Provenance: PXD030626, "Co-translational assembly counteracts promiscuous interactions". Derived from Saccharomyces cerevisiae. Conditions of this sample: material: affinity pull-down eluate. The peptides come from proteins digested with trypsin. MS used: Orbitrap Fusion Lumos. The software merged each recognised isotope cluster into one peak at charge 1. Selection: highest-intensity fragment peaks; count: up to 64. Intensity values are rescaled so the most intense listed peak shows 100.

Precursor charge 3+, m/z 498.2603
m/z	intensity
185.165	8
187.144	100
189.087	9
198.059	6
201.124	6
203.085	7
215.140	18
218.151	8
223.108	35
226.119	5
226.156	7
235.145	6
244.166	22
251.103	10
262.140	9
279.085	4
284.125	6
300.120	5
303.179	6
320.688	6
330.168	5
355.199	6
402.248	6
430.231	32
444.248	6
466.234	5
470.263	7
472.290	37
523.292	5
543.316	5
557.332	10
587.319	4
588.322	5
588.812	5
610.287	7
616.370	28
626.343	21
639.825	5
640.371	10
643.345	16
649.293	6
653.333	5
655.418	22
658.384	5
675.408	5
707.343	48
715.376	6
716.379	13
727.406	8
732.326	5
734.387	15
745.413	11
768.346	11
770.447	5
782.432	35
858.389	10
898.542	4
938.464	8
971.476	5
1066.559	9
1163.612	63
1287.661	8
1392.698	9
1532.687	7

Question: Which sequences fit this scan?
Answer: TLDPKEEHLPADK
Estimated probability: 99%

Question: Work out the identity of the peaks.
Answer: 187.144 = a2, 215.140 = b2, 262.140 = y2, 284.125 = internal-PAD, 330.168 = b3, 355.199 = internal-PKE, 430.231 = y4, 543.316 = y5, 639.825 = y11²⁺, 734.387 = internal-PKEEHL, 938.464 = y8, 1066.559 = y9, 1163.612 = y10

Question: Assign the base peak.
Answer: What appears at m/z 187.144 is a2, namely the first 2 residues (TL), charge 1+, minus CO.